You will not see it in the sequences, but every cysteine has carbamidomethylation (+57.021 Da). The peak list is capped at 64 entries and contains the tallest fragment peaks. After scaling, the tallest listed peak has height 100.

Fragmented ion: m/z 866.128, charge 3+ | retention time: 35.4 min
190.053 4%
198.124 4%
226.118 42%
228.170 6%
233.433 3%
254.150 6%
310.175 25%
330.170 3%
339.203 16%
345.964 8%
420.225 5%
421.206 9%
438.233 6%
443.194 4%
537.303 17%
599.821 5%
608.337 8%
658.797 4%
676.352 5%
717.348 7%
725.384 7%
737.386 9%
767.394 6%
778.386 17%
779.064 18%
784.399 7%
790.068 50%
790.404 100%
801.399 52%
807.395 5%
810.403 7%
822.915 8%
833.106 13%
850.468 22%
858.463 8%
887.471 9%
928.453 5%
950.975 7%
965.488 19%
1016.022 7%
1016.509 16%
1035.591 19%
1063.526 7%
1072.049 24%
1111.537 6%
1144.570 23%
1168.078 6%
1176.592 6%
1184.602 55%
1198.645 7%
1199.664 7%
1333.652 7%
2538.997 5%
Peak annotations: 310.18 = y2 | 438.23 = y3 | 537.30 = y4 | 608.34 = y5 | 737.39 = y6 | 850.47 = y7 | 1035.59 = y9 | 1198.65 = y10 | 599.82 = y10(2+) | 950.98 = y16(2+) | 1072.05 = y18(2+) | 1184.60 = y20(2+) | 790.07 = y20(3+) | 228.17 = b2 | 420.23 = y3-H2O | 421.21 = y3-NH3 | 1063.53 = y18-NH3(2+) | 339.20 = b6-H2O(2+) | 725.38 = int PQLEEK | 790.40 = y20(3+) 13C
Possible identities: {"VKPQLEEKTNETYGKLEAVQYK picked at isotope +1": "90%"}
Intensity explained: 54%
Observed mass: 2595.362 Da (M+1 peak)
Stretches of unproven order: V1-K2, P3-Q4, L5-E6, E7-T12, G14-K15, Y21-K22

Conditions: The biological source of the sample is Homo sapiens. Recorded for this sample: strain: Huh-7; material: exosomes; method: SILAC, Q Exactive. Protease used: trypsin. Fragmentation = HCD.